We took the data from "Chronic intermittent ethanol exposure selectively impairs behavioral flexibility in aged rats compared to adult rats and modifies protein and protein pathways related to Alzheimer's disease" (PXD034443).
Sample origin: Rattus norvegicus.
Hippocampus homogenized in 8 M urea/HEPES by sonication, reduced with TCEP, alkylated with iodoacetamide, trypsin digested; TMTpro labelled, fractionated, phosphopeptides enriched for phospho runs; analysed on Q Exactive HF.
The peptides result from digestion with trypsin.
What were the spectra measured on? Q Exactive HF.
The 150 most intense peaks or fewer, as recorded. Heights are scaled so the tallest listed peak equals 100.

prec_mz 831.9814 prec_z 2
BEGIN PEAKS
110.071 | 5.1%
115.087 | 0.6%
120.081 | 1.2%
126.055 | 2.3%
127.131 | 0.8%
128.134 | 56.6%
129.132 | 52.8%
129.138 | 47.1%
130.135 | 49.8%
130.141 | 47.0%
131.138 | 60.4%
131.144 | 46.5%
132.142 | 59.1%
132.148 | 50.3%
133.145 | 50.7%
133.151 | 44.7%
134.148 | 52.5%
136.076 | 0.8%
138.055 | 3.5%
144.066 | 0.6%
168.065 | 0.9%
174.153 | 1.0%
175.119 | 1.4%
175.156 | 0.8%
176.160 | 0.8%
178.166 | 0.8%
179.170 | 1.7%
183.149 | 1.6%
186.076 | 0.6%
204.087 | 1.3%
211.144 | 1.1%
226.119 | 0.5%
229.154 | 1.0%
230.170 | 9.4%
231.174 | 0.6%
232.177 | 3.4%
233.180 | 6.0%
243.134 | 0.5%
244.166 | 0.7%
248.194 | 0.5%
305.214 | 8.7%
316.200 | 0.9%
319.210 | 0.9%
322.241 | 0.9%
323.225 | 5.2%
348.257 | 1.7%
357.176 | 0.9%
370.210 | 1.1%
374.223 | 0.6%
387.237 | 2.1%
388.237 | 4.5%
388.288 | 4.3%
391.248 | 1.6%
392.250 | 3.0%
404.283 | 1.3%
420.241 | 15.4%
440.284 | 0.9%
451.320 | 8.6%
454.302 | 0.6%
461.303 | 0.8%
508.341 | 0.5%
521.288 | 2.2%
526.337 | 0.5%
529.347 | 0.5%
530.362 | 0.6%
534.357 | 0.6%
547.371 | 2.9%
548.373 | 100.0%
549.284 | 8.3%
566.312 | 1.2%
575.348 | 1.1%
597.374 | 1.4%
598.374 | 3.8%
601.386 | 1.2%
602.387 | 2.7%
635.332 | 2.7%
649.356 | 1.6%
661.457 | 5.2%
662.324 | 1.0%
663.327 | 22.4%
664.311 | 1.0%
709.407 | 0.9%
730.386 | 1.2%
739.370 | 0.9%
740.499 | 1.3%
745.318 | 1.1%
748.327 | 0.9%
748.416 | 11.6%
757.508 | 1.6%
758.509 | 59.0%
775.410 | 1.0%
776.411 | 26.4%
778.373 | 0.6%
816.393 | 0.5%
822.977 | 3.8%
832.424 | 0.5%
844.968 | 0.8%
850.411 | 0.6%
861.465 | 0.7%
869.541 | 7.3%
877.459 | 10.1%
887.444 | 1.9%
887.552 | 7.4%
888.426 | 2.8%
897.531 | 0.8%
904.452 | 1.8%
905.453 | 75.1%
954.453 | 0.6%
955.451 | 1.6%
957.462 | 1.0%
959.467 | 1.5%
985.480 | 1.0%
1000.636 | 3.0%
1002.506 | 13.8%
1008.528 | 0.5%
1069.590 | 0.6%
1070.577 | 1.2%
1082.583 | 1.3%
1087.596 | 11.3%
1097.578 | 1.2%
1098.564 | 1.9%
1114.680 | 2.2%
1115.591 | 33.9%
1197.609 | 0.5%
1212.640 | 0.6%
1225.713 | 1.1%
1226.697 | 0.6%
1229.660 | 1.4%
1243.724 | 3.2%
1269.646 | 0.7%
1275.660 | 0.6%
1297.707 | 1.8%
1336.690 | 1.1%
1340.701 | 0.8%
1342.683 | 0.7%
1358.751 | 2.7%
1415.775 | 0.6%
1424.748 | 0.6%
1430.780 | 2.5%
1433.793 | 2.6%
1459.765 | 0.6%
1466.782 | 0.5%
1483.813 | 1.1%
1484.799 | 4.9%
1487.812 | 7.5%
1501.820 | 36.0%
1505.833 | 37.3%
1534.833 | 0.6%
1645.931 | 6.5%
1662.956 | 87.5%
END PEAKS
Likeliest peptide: [+304.2071]-DENLEPLPK[+304.2071] (99%)
Chemical formula: C62[13C]14H125N13[15N]4O23; Error: -0.2 ppm; Explained intensity: 84%; Bonds covered: 8 of 8; Neutral mass: 1661.948 Da
Matched peaks:
  451.32 y(1)
  548.37 y(2)
  661.46 y(3)
  758.51 y(4)
  887.55 y(5)
  1000.64 y(6)
  1114.68 y(7)
  1243.72 y(8)
  420.24 b(1)
  549.28 b(2)
  663.33 b(3)
  776.41 b(4)
  905.45 b(5)
  1002.51 b(6)
  1115.59 b(7)
  1212.64 b(8)
  530.36 y(2)-H2O
  740.50 y(4)-H2O
  869.54 y(5)-H2O
  1225.71 y(8)-H2O
  1226.70 y(8)-NH3
  887.44 b(5)-H2O
  888.43 b(5)-NH3
  985.48 b(6)-NH3
  1097.58 b(7)-H2O
  1098.56 b(7)-NH3
  392.25 a(1)
  521.29 a(2)
  635.33 a(3)
  748.42 a(4)
  877.46 a(5)
  1087.60 a(7)
  822.98 p-H2O++
  1662.96 p
  183.15 int(PL-CO)
  211.14 int(PL)
  243.13 int(LE)
  357.18 int(ENL)
  305.21 cleaved tag
  127.13 reporter
  128.13 reporter
  129.13 reporter
  129.14 reporter
  130.14 reporter
  130.14 reporter
  131.14 reporter
  131.14 reporter
  132.14 reporter
  132.15 reporter
  133.15 reporter
  133.15 reporter
  134.15 reporter